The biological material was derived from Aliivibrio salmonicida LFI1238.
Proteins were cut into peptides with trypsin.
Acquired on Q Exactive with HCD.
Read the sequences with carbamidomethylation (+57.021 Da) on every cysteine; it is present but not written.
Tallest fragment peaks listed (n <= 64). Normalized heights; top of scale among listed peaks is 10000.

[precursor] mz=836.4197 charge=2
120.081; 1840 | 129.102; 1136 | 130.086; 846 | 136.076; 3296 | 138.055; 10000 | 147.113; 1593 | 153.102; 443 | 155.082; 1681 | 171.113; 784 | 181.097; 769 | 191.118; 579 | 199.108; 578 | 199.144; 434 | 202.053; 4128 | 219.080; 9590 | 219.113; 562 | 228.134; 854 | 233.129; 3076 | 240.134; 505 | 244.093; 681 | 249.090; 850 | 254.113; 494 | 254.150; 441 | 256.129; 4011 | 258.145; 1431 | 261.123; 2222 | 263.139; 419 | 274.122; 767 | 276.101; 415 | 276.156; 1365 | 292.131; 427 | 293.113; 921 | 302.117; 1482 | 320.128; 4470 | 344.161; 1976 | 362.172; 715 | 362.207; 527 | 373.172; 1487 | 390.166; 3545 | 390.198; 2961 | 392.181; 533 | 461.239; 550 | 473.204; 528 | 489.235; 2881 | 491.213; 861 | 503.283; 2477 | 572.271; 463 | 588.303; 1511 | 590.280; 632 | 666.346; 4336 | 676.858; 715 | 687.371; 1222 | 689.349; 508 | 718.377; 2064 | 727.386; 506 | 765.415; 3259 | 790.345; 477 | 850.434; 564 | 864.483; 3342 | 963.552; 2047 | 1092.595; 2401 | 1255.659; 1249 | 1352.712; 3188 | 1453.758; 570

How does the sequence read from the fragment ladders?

Precursor (2+) at m/z 836.4197: neutral mass 1670.825 Da.

Starting from water plus a proton (19.018), the y series reads from the C-terminus:
y1 147.113: +128.095 = K
y2 276.156: +129.043 = E
y3 390.198: +114.042 = N
y4 503.283: +113.085 = L/I
y5 666.346: +163.063 = Y
y6 765.415: +99.069 = V
y7 864.483: +99.068 = V
y8 963.552: +99.069 = V
y9 1092.595: +129.043 = E
y10 1255.659: +163.064 = Y
y11 1352.712: +97.053 = P
y12 1453.758: +101.046 = T
Last y -> MH+ (whole peptide): 218.07 = maybe A + M(+15.99), or M + S; order not shown

The b ladder begins at 1.007 (a proton) and is read from the N-terminus:
b2 219.080: +218.073 = maybe A + M(+15.99), or M + S; order not shown
b3 320.128: +101.048 = T

Partial sequence: <218.073>TPYEVVVYLNEK. I and L are not distinguished.

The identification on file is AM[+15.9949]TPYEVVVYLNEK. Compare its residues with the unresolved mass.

The gap of 218.073 is AM[+15.9949], calculated 218.073.
Its calculated mass is 1670.823 Da, and the precursor gives 1670.825.

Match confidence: 99%
Peak assignments: 219.080: b2 | 320.128: b3 | 666.346: y5 | 256.129: b3-CH4SO | 390.166: int PYE | 864.483: y7 | 136.076: Imm-Y | 765.415: y6 | 1352.712: y11 | 233.129: int PY-CO | 390.198: y3 | 489.235: int PYEV | 503.283: y4 | 1092.595: y9 | 261.123: int PY | 718.377: y12-H2O 2+ | 963.552: y8 | 344.161: int TPY-H2O | 155.082: b2-CH4SO | 147.113: y1 | 588.303: int PYEVV | 373.172: y3-NH3 | 302.117: b3-H2O | 258.145: y2-H2O | 276.156: y2 | 1255.659: y10 | 687.371: int PYEVVV | 129.102: y1-H2O | 293.113: int YE | 491.213: int TPYE | 228.134: int LN | 249.090: int M[+15.9949]T | 130.086: y1-NH3 | 171.113: int TP-CO | 181.097: int TP-H2O | 362.172: int TPY | 676.858: y11 2+ | 244.093: int NE | 199.108: int TP | 1453.758: y12 | 392.181: int YEV | 362.207: int VVY | 727.386: y12 2+ | 790.345: b7-H2O | 199.144: int VV | 292.131: a3 | 263.139: int VY